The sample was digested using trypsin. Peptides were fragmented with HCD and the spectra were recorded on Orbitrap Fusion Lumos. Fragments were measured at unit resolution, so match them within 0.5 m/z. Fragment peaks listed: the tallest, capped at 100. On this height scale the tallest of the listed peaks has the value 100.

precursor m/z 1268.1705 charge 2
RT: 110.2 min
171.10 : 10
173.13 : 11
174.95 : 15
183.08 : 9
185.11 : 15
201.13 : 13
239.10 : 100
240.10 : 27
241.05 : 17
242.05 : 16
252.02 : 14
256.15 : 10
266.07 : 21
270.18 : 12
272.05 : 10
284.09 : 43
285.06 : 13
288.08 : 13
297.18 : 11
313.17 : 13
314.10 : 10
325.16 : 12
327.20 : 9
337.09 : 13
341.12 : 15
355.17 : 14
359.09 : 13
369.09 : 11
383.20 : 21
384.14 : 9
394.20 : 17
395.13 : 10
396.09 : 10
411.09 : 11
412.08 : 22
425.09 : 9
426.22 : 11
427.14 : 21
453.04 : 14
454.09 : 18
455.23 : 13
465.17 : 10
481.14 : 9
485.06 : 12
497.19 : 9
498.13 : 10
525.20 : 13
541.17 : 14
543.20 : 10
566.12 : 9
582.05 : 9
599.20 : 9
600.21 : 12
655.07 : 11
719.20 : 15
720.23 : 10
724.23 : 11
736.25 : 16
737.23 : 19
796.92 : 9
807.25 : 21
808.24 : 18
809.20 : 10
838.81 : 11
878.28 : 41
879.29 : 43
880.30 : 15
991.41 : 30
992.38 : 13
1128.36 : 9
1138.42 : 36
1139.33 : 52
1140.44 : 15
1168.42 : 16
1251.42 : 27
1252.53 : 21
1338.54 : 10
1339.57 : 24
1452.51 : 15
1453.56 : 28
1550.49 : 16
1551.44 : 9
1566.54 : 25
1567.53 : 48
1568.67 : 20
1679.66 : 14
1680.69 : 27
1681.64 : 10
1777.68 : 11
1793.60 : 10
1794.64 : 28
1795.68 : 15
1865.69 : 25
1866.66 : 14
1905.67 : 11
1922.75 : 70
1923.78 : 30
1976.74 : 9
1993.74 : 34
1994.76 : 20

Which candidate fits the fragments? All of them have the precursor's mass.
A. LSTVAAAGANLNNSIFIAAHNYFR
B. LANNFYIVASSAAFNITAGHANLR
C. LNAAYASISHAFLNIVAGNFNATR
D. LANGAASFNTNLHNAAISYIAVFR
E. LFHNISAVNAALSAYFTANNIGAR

Chosen: A (LSTVAAAGANLNNSIFIAAHNYFR).

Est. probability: 99%
Peak assignments:
- y(1), 174.95
- b(2), 201.13
- b(3)-H2O, 284.09
- b(5)-H2O, 454.09
- y(3), 485.06
- b(6)-H2O, 525.20
- b(6), 543.20
- y(4), 599.20
- y(5)-NH3, 719.20
- b(9)-H2O, 724.23
- y(5), 736.25
- y(6), 807.25
- y(7), 878.28
- y(8), 991.41
- y(8) M+1, 992.38
- y(9), 1138.42
- y(10), 1251.42
- y(10) M+1, 1252.53
- y(11), 1338.54
- y(12), 1452.51
- y(13), 1566.54
- y(14), 1679.66